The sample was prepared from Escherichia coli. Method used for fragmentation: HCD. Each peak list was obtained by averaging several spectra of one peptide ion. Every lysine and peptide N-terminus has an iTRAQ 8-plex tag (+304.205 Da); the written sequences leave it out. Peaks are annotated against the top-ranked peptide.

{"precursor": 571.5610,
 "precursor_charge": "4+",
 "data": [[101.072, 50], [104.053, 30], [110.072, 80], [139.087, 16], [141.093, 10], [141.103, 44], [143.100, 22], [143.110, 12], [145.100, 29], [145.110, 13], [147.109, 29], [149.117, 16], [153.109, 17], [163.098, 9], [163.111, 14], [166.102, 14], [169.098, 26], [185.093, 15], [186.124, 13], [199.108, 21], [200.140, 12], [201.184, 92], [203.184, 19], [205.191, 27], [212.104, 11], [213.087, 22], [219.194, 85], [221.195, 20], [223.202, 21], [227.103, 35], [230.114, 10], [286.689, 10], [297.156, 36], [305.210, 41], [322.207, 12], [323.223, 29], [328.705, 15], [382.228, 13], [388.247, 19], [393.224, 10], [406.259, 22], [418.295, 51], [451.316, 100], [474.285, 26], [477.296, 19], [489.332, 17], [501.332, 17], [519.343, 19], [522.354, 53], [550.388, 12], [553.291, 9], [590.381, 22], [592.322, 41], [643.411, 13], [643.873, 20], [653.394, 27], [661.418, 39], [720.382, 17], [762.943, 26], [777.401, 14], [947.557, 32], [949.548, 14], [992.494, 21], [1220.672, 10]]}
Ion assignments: 101.07 imm Q, 104.05 imm M, 297.16 int PAQ, 305.21 whole tag, 406.26 b1, 451.32 y1, 477.30 b2, 522.35 y2, 592.32 b3, 653.39 y3, 720.38 b4, 777.40 b5, 949.55 y6, 992.49 b7
Possible sequences:
1) TADQGTNIQTPAQMAK (0.99)
Mods: only the fixed ones
Molecular formula: C82[13C]14H163N27[15N]2O32S
Bonds covered: 10 of 15